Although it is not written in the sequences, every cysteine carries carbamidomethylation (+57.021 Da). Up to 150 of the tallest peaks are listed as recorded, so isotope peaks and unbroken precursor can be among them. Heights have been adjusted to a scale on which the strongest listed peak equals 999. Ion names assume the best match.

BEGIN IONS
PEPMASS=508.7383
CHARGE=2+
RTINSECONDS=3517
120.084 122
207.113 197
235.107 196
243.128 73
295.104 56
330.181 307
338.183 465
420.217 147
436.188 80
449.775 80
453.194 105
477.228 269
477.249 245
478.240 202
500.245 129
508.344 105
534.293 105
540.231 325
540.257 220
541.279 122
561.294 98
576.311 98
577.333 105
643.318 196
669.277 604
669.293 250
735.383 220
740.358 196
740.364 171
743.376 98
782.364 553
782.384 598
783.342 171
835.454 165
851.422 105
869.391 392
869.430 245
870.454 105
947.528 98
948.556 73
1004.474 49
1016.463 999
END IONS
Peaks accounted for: 338.183: y(2) +YR; 540.231: y(4) +SD; 669.277: y(5) +E; 782.364: y(6) +L; 869.391: y(7) +S; 235.107: b(2) +FS; 477.228: b(4) +LE; 436.188: y(3)-NH3; 330.181: b(3)-H2O; 207.113: a(2); 1016.463: precursor
Best hit: FSLESDYR, 99%
Molecular formula: C45H65N11O16; Calculated monoisotopic mass: 1015.4611 Da; Intensity explained: 48%; Backbone bonds with an ion: 5 of 7; Observed mass: 1015.462 Da; Order not shown by the fragments: S5-D6, Y7-R8

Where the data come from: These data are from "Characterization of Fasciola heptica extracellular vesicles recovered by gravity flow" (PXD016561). Derived from Fasciola hepatica. The study characterises the protein cargo of extracellular vesicles released in vitro by adult Fasciola hepatica and isolated by a gravity flow dialysis method, comparing it with vesicles from differential centrifugation, and tests their immunomodulatory effects on murine dendritic cells. The deposited data are a shotgun proteomics identification of the gravity-flow vesicles. Experimental condition: material: extracellular vesicles from excretory-secretory products; time: adult stage, 5 h culture; extract: gravity flow dialysis isolation. Proteins were subjected to digestion with trypsin.